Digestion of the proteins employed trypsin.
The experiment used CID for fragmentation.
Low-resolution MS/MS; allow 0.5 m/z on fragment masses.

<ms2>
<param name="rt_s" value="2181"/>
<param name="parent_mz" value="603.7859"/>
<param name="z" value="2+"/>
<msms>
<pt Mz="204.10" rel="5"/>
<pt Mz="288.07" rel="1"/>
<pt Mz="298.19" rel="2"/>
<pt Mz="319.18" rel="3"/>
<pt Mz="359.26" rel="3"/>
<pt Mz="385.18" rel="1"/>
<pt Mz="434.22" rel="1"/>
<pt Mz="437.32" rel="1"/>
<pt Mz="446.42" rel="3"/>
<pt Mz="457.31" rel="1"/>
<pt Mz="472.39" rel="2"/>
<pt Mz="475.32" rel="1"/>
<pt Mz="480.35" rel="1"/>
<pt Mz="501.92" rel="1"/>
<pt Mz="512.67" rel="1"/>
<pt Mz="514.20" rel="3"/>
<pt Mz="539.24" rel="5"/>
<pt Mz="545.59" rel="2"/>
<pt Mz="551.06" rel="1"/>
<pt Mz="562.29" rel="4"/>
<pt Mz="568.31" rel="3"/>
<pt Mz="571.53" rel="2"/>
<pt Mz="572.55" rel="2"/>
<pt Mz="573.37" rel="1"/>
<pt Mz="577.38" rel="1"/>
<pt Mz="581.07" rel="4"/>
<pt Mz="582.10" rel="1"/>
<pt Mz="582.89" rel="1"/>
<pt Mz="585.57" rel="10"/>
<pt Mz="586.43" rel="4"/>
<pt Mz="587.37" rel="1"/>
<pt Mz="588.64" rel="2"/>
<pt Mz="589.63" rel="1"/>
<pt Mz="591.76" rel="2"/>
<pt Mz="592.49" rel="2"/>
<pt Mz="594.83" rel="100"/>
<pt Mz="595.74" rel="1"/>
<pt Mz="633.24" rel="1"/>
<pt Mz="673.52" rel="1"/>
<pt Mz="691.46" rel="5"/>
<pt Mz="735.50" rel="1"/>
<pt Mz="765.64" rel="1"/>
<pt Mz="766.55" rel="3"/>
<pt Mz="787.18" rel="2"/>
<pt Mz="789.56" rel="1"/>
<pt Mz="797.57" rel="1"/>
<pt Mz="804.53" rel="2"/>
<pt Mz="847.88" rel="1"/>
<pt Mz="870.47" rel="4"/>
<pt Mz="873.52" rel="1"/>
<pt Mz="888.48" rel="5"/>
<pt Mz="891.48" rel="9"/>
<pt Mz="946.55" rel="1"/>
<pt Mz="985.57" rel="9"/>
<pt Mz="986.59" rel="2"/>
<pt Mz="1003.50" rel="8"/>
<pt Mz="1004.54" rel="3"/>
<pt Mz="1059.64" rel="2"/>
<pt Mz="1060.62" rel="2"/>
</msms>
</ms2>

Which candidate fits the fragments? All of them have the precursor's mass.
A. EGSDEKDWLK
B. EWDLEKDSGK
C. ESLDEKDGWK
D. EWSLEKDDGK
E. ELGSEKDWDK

D. Matches among the b and y ions: 3 for A, 8 for B, 4 for C, 13 for D and 3 for E.

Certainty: confident
Annotation: p-H2O++ at 594.83; b8-H2O at 985.57; y8 at 891.48; b8 at 1003.50; y9++ at 539.24; y2 at 204.10; b7 at 888.48; y6 at 691.46; b7-H2O at 870.47; y5 at 562.29; y3 at 319.18; y8++ at 446.42; b8 iso1 at 1004.54; y7 at 804.53; b2-H2O at 298.19; b8-H2O iso1 at 986.59